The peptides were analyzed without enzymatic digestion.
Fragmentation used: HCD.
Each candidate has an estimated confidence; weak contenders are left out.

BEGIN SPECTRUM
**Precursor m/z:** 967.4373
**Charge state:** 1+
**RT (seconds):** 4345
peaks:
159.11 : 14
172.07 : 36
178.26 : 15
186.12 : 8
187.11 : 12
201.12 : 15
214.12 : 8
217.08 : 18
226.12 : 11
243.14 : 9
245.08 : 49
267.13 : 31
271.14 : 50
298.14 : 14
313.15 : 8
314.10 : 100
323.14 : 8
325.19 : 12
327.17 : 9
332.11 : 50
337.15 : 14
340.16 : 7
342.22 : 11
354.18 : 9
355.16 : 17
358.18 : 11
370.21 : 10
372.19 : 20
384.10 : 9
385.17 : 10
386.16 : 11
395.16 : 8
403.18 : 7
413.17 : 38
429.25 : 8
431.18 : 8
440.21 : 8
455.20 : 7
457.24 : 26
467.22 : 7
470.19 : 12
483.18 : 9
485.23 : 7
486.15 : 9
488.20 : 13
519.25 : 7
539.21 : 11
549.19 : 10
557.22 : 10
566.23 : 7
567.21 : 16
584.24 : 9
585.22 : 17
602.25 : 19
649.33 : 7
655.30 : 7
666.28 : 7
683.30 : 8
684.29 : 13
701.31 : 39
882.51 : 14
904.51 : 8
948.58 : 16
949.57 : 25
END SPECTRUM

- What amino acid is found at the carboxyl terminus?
  Phenylalanine, i.e. F.

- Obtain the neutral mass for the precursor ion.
  That works out to 966.430 Da: (m/z − 1.00728) × 1.

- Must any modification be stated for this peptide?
  No modifications to list.

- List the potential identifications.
  DESVGNVTF (high)

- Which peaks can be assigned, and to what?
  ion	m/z
a2	217.08
b2	245.08
y2	267.13
int. VGN	271.14
b3	332.11
int. VGNV	370.21
int. GNVT	372.19
a4	403.18
b4-H2O	413.17
b4	431.18
b5-H2O	470.19
b5	488.20
y5-H2O	519.25
b6-H2O	584.24
b6-NH3	585.22
b6	602.25
b7-H2O	683.30
b7-NH3	684.29
b7	701.31

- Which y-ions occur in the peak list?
  y2.